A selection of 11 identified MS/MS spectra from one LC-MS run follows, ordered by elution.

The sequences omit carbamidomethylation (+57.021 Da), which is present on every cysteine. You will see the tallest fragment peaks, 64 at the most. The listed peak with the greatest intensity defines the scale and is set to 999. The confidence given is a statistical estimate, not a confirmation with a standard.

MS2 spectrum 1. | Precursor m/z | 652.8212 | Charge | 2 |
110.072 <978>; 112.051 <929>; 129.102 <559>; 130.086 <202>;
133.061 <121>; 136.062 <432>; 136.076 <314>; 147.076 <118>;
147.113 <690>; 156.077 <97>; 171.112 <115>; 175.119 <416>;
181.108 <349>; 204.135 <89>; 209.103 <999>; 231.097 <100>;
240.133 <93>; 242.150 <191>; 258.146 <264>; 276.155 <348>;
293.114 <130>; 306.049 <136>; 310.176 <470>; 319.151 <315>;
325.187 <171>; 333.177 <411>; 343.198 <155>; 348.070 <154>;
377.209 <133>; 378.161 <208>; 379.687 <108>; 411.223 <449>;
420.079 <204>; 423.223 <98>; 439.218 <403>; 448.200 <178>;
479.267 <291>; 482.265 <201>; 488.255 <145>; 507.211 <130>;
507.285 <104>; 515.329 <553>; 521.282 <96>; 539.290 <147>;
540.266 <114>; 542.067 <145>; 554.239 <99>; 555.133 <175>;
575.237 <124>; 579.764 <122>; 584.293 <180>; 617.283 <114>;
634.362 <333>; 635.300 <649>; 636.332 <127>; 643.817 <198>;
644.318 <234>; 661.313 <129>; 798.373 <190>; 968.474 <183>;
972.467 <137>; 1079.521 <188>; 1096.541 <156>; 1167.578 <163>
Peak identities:
m/z 209.103: b2
m/z 110.072: Imm-H
m/z 147.113: y1
m/z 129.102: y1-H2O
m/z 333.177: y3
m/z 181.108: a2
m/z 276.155: y2
m/z 319.151: b3-H2O
m/z 258.146: y2-H2O
m/z 644.318: b6
m/z 130.086: y1-NH3
m/z 643.817: precursor-H2O 2+
m/z 798.373: y7
m/z 1079.521: y10-NH3
m/z 968.474: y9
m/z 584.293: y11 2+
m/z 448.200: y4
m/z 1167.578: y11
m/z 1096.541: y10
m/z 972.467: b9
m/z 661.313: y6
m/z 579.764: b11 2+
m/z 171.112: int GI
m/z 540.266: y10-NH3 2+
m/z 379.687: b7 2+
Ranking:
- HAQGIHNVDGEK: 99%
Modifications: none | Chemical formula: C54H85N19O19 | Mass error: +0.7 ppm | Matched intensity: 45% | Organism: Arabidopsis thaliana | Residues the ladder does not order: G4-I5

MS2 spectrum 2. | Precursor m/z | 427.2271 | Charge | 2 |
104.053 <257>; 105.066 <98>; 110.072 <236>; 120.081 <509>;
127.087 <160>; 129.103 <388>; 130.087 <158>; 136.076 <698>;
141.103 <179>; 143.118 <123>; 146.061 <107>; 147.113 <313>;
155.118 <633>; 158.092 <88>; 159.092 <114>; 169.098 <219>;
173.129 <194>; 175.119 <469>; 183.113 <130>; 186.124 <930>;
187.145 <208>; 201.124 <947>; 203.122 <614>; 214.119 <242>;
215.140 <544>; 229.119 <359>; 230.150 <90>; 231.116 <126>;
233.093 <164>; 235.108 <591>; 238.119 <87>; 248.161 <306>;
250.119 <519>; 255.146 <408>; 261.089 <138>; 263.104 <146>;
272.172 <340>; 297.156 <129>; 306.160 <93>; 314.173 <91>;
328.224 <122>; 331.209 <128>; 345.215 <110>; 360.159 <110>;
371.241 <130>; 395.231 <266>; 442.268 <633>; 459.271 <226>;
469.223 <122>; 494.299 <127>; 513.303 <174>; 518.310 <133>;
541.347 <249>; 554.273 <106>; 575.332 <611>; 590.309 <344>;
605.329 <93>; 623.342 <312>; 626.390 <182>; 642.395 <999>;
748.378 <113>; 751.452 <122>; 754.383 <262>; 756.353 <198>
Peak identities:
m/z 203.122: a2
m/z 120.081: Imm-F
m/z 129.103: y1-H2O
m/z 147.113: y1
m/z 623.342: y5
m/z 248.161: y2
m/z 395.231: y3
m/z 754.383: y6
m/z 104.053: Imm-M
m/z 130.087: y1-NH3
m/z 494.299: y4
m/z 231.116: b2
m/z 360.159: b3
m/z 605.329: y5-H2O
m/z 230.150: y2-H2O
Ranking:
- VMEVFTK: 99%
Modifications: none | Chemical formula: C39H64N8O11S | Mass error: -2.2 ppm | Matched intensity: 22% | Residues the ladder does not order: none

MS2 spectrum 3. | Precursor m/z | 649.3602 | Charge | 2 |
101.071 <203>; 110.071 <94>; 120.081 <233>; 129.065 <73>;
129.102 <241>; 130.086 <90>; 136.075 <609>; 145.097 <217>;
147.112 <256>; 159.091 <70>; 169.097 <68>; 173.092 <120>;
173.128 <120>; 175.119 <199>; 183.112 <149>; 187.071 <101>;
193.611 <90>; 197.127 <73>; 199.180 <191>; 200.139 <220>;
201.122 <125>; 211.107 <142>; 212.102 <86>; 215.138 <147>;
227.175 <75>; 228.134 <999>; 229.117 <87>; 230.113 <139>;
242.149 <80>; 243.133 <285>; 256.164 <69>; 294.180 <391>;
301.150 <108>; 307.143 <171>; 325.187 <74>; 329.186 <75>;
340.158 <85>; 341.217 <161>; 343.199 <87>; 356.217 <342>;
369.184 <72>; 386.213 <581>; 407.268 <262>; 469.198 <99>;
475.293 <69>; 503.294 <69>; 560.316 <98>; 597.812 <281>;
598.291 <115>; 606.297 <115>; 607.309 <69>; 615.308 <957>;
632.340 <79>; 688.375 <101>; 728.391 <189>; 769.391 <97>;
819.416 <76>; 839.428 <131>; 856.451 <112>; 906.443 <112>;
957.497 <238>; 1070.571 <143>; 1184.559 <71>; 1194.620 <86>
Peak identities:
m/z 228.134: b2
m/z 615.308: y5
m/z 147.112: y1
m/z 129.102: y1-H2O
m/z 957.497: y8
m/z 200.139: a2
m/z 101.071: Imm-Q
m/z 728.391: y6
m/z 341.217: b3
m/z 1070.571: y9
m/z 211.107: b2-NH3
m/z 839.428: y7-NH3
m/z 856.451: y7
m/z 130.086: y1-NH3
m/z 343.199: int LTQ
m/z 340.158: int PNQ
m/z 325.187: int IPN
Ranking:
- INLTQIPNQEK: 99%
Modifications: none | Chemical formula: C56H96N16O19 | Mass error: +1.6 ppm | Matched intensity: 38% | Residues the ladder does not order: I1-N2, P7-E10
Looks chimeric with: IDYSMQLNASR (2+), giving y1 175.119, b2 229.117, y5 560.316, y6 688.375, y7 819.416, y8 906.443

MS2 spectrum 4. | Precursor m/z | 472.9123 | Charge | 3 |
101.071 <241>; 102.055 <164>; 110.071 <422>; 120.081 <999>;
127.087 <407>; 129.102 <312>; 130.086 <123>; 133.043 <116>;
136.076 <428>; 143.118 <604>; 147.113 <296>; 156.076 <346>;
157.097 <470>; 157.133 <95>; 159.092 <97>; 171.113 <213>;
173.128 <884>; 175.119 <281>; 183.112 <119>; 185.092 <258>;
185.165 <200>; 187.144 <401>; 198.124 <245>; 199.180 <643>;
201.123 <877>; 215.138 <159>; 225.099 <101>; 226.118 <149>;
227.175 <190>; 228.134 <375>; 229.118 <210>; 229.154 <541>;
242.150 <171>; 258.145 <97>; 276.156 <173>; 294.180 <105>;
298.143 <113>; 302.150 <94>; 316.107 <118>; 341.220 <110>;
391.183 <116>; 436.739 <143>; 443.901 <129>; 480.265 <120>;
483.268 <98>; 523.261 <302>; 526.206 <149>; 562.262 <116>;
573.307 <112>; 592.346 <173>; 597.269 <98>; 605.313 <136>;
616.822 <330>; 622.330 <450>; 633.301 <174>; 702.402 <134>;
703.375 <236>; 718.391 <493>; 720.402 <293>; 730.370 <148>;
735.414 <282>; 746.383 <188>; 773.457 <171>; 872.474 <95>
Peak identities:
m/z 120.081: Imm-F
m/z 718.391: y6-NH3
m/z 157.097: a2
m/z 622.330: y5
m/z 110.071: Imm-H
m/z 616.822: y11 2+
m/z 523.261: y4
m/z 735.414: y6
m/z 175.119: y1
m/z 185.092: b2
m/z 436.739: y7 2+
m/z 443.901: y12 3+
m/z 573.307: y10 2+
m/z 872.474: y7
Ranking:
- SPSSVSHLVSNFR: 99%
Modifications: none | Chemical formula: C61H97N19O20 | Mass error: -0.5 ppm | Matched intensity: 29% | Residues the ladder does not order: S4-S6, S10-F12

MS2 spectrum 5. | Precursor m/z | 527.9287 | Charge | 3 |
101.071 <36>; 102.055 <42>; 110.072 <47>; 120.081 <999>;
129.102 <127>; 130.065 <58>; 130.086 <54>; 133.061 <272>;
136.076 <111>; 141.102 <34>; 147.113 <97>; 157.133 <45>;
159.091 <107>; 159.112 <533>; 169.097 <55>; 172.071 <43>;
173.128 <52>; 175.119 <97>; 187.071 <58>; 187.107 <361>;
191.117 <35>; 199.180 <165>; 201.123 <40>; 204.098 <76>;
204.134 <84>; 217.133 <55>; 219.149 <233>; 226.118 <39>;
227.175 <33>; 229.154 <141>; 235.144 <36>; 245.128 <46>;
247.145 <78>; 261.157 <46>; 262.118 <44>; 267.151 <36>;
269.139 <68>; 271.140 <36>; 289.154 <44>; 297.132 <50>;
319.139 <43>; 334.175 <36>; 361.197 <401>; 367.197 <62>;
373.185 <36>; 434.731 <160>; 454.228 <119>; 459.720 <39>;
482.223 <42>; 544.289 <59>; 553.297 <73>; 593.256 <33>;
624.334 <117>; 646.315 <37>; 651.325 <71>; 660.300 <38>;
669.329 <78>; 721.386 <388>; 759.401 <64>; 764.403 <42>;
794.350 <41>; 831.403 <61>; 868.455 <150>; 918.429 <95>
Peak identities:
m/z 120.081: Imm-F
m/z 187.107: y2-NH3
m/z 219.149: a2
m/z 129.102: y1-H2O
m/z 136.076: Imm-Y
m/z 147.113: y1
m/z 918.429: y8
m/z 204.134: y2
m/z 247.145: b2
m/z 831.403: y7
m/z 130.086: y1-NH3
m/z 110.072: Imm-H
m/z 319.139: int FNG
m/z 102.055: Imm-E
m/z 459.720: y8 2+
m/z 271.140: int NGV
Ranking:
- VFFNGVSPTHYEGK: 90%
Modifications: none | Chemical formula: C74H104N18O21 | Mass error: +1.2 ppm | Matched intensity: 36% | Residues the ladder does not order: V1-F2, F3-V6, P8-E12
Looks chimeric with: SVFPAVSYGK (2+), giving b3 334.175, y3 367.197, y4 454.228, y5 553.297, y6 624.334, y7 721.386, y8 868.455

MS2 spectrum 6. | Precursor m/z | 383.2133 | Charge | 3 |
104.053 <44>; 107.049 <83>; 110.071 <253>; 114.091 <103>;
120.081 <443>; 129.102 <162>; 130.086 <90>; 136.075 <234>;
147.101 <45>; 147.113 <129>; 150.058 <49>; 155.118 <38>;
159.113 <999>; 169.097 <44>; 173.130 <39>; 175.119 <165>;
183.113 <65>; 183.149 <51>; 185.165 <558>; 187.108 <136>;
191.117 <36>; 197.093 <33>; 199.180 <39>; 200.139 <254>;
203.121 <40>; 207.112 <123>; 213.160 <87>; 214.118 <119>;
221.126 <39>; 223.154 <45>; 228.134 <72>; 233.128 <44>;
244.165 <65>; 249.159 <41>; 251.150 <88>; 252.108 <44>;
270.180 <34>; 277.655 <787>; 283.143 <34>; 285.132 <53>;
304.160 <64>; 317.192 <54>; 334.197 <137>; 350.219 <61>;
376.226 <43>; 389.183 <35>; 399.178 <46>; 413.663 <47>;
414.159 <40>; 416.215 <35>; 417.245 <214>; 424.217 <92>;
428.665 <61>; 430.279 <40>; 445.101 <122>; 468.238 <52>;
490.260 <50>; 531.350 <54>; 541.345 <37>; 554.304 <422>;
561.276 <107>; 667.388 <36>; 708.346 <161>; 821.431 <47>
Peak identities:
m/z 185.165: a2
m/z 120.081: Imm-F
m/z 110.071: Imm-H
m/z 136.075: Imm-Y
m/z 129.102: y1-H2O
m/z 708.346: y5
m/z 147.113: y1
m/z 561.276: y4
m/z 424.217: y3
m/z 130.086: y1-NH3
m/z 213.160: b2
m/z 468.238: y7 2+
m/z 821.431: y6
m/z 399.178: int FHN
Ranking:
- LVNLFHNYK: 99%
Modifications: none | Chemical formula: C55H82N14O13 | Mass error: -0.4 ppm | Matched intensity: 31% | Residues the ladder does not order: L1-V2, N7-Y8

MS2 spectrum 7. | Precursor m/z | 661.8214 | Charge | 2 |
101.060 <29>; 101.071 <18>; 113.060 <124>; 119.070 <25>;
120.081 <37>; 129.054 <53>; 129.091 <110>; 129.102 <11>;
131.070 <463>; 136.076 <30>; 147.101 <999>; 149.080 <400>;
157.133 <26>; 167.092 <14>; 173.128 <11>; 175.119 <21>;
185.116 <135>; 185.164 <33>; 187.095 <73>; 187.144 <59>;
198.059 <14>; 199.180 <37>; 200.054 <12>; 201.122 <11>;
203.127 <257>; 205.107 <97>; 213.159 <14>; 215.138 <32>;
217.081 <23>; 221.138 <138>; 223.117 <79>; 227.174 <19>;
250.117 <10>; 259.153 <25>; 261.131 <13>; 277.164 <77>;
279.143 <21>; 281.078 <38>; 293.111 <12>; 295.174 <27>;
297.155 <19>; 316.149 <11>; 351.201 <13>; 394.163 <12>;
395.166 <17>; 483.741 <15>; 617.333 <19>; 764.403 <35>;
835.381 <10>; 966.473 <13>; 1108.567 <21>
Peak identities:
m/z 120.081: Imm-F
m/z 764.403: y7
m/z 175.119: y1
m/z 617.333: y6
Ranking:
- DSADGIFGSLANR: 90%
Modifications: none | Chemical formula: C55H87N17O21 | Mass error: +1.5 ppm | Matched intensity: 3% | Residues the ladder does not order: D1-I6, G8-N12

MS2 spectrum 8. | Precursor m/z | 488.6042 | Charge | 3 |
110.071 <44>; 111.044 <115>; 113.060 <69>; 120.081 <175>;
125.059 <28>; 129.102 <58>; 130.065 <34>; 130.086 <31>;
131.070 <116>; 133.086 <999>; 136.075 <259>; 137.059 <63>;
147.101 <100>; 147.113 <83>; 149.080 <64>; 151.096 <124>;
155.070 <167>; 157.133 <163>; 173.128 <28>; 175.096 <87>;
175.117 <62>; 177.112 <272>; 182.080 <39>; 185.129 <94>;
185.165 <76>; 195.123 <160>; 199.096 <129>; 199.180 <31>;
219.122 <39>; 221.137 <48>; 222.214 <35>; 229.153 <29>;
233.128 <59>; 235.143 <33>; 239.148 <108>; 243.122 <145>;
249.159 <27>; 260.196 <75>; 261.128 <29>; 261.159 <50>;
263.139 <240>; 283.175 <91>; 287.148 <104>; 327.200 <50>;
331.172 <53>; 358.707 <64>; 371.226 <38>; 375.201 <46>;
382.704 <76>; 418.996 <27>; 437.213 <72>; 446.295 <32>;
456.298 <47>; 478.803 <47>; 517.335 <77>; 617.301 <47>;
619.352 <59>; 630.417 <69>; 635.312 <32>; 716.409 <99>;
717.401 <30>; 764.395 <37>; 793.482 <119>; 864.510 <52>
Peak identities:
m/z 136.075: Imm-Y
m/z 716.409: y6
m/z 437.213: b4
m/z 358.707: y6 2+
m/z 175.117: y1
m/z 619.352: y5
m/z 456.298: y4
m/z 617.301: b6-H2O
m/z 110.071: Imm-H
m/z 635.312: b6
Ranking:
- HADIPTLPYAPLR: 90%
Modifications: none | Chemical formula: C68H106N18O18 | Mass error: -1.7 ppm | Matched intensity: 13% | Residues the ladder does not order: H1-I4, P5-T6, A10-L12

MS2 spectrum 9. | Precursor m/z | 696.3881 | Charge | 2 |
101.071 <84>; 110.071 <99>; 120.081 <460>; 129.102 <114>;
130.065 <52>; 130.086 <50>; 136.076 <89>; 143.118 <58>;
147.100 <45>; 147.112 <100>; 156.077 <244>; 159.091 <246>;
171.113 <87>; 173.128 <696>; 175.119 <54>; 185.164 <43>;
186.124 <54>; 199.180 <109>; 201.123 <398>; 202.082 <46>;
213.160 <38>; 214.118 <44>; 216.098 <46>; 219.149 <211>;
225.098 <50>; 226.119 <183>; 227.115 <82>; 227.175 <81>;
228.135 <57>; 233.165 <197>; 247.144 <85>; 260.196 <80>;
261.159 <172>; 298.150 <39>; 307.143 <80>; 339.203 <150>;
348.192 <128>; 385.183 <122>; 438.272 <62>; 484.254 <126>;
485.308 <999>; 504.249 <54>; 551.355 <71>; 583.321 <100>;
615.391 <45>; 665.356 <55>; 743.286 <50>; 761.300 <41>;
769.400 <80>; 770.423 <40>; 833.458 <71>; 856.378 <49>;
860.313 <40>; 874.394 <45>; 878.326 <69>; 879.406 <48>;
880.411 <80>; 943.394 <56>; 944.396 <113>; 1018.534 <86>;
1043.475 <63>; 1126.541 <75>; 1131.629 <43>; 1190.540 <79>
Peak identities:
m/z 120.081: Imm-F
m/z 233.165: a2
m/z 261.159: b2
m/z 129.102: y1-H2O
m/z 147.112: y1
m/z 1018.534: y11
m/z 101.071: Imm-Q
m/z 260.196: y2
m/z 833.458: y9
m/z 130.086: y1-NH3
m/z 615.391: y7
m/z 1131.629: y12
Ranking:
- FLLGQSMGGAVALK: 90%
Modifications: none | Chemical formula: C63H106N16O17S | Mass error: -1.9 ppm | Matched intensity: 20% | Residues the ladder does not order: F1-L2, G4-Q5, S6-M7, G8-A12

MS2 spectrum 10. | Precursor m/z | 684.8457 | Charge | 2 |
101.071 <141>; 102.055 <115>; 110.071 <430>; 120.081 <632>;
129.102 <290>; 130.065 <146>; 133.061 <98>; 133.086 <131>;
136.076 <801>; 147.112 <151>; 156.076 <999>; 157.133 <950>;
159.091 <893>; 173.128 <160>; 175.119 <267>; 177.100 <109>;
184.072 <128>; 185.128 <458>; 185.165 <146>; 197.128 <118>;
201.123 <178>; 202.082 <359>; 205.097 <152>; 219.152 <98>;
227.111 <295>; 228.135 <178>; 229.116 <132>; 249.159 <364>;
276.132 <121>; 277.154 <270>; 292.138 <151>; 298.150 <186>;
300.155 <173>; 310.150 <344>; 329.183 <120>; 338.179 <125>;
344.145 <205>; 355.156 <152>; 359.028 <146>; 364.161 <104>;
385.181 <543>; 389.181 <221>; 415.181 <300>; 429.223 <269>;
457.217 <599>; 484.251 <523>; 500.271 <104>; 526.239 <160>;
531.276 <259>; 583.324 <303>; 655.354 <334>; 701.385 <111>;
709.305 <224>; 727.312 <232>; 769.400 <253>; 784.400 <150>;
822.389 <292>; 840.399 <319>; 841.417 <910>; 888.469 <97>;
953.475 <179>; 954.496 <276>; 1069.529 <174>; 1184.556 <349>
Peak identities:
m/z 157.133: a2
m/z 841.417: y7
m/z 136.076: Imm-Y
m/z 120.081: Imm-F
m/z 185.128: b2
m/z 1184.556: y10
m/z 655.354: y5
m/z 415.181: b4
m/z 954.496: y8
m/z 175.119: y1
m/z 344.145: int LDD
m/z 1069.529: y9
m/z 300.155: b3
m/z 784.400: y6
m/z 338.179: y2
m/z 102.055: Imm-E
Ranking:
- ALDDLGEGIFYR: 99%
Modifications: none | Chemical formula: C62H93N15O20 | Mass error: +3.4 ppm | Matched intensity: 34% | Residues the ladder does not order: A1-L2, G8-F10

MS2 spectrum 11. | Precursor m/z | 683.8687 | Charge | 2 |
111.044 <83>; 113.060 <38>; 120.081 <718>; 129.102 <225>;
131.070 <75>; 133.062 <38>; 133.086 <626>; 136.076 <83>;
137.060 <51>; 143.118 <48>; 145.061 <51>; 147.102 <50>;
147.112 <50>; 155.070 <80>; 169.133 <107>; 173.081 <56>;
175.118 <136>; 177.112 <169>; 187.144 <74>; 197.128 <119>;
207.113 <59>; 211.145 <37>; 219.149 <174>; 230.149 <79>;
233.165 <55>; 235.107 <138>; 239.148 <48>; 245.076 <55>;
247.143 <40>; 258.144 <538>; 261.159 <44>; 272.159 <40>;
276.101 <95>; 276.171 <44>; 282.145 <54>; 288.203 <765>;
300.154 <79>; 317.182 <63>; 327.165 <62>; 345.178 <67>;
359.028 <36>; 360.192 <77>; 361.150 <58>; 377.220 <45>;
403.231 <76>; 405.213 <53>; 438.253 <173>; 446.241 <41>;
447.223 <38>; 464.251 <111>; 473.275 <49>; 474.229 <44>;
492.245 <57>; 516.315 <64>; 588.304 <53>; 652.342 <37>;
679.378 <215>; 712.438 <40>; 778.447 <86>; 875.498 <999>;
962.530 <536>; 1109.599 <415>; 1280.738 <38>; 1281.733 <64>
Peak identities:
m/z 875.498: y7
m/z 288.203: y2
m/z 120.081: Imm-F
m/z 258.144: b3
m/z 962.530: y8
m/z 1109.599: y9
m/z 679.378: y5
m/z 438.253: y7 2+
m/z 235.107: int FS
m/z 175.118: y1
m/z 197.128: int PV
m/z 464.251: a5
m/z 169.133: int PV-CO
m/z 778.447: y6
m/z 136.076: Imm-Y
m/z 230.149: a3
m/z 360.192: int PVY
m/z 403.231: y3
m/z 516.315: y4
m/z 207.113: int FS-CO
m/z 492.245: b5
m/z 233.165: int IF-CO
m/z 405.213: b4
m/z 588.304: int PVYID
m/z 145.061: b2
m/z 473.275: int PVYI
m/z 377.220: a4
m/z 261.159: int IF
m/z 447.223: int SPVY
Ranking:
- SGIFSPVYIDLR: 99%
Modifications: none | Chemical formula: C64H99N15O18 | Mass error: -4.7 ppm | Matched intensity: 67% | Residues the ladder does not order: S1-G2

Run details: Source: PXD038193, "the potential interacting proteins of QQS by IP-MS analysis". The sample originates from Arabidopsis thaliana. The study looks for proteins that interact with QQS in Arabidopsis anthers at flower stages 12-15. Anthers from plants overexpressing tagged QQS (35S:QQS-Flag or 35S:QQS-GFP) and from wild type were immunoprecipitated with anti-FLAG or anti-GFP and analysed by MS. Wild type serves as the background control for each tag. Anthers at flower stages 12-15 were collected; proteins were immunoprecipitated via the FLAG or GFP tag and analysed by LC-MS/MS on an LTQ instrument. Sample conditions: material: anthers; time: flower stage 12-15; genotype: QQS overexpression (35S:QQS-GFP); extract: anti-GFP immunoprecipitation. Digestion protease: trypsin. Peptides were fragmented with HCD and the spectra were recorded on LTQ.